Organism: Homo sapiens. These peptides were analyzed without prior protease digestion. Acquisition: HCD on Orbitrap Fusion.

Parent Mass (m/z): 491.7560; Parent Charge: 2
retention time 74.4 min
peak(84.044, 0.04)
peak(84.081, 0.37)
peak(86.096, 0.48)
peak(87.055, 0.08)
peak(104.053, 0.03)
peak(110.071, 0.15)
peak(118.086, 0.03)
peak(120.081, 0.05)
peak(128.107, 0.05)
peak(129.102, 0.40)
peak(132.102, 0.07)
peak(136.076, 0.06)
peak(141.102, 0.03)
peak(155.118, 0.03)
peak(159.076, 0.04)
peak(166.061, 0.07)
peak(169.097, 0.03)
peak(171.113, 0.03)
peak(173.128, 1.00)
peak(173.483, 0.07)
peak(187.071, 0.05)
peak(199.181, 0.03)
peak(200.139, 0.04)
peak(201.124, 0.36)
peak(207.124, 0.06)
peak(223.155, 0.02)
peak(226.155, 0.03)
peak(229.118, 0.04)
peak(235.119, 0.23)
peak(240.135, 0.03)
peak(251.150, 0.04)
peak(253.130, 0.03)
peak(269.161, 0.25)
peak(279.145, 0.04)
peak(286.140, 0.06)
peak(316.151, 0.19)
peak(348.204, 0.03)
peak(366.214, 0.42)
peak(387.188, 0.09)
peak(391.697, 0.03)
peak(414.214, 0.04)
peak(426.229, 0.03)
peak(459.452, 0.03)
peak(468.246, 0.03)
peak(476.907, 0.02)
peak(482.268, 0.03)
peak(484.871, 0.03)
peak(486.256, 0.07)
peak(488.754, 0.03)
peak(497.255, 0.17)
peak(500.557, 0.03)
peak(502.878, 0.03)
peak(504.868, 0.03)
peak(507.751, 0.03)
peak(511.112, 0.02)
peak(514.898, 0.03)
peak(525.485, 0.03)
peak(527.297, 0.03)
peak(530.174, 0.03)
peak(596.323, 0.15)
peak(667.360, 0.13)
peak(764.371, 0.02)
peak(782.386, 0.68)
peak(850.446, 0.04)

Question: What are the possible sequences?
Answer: SLDAVMPHL
Match probability: 0.99

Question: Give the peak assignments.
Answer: 173.128: a2, 782.386: y7, 86.096: immonium L/I, 366.214: y3, 201.124: b2, 269.161: y2, 235.119: int PH, 316.151: b3, 497.255: y4, 596.323: y5, 110.071: immonium H, 667.360: y6, 387.188: b4, 486.256: b5, 132.102: y1, 207.124: int PH-CO, 286.140: int DAV, 187.071: int DA, 251.150: y2-H2O, 159.076: int DA-CO, 229.118: int LD, 391.697: y7 2+, 348.204: y3-H2O, 104.053: immonium M, 468.246: b5-H2O, 171.113: int AV, 764.371: y7-H2O